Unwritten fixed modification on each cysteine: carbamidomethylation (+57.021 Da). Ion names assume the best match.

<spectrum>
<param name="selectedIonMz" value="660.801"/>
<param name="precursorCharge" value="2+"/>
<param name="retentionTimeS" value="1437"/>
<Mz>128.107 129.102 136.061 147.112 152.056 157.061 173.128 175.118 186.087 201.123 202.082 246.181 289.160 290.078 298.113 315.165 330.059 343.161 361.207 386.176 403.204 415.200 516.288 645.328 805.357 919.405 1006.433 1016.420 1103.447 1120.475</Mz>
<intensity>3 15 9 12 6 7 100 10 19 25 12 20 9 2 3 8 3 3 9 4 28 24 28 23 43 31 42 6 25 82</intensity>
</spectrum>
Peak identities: 173.13 a2+, 175.12 y1+, 201.12 b2+, 202.08 NS internal, 289.16 y2+, 290.08 CE internal, 315.17 b3+, 386.18 y3-NH3+, 403.20 y3+, 516.29 y4+, 645.33 y5+, 805.36 y6+, 919.41 y7+, 1006.43 y8+, 1103.45 y9-NH3+, 1120.48 y9+
Proposed peptides:
- TVNSNCEINNR 0.99
PTMs: only the fixed ones; Formula: C50H85N19O21S; Intensity explained: 77%; Backbone bonds with an ion: 9 of 10; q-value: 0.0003; Protein match: Pericentriolar material 1 protein (PCM1, Q15154); Precursor neutral mass: 1319.587 Da; Order not shown by the fragments: T1-V2

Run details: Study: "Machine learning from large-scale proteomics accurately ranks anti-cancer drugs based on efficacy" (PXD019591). Sample: Homo sapiens. Peptides were generated by digestion with trypsin. Instrument = Q Exactive Plus.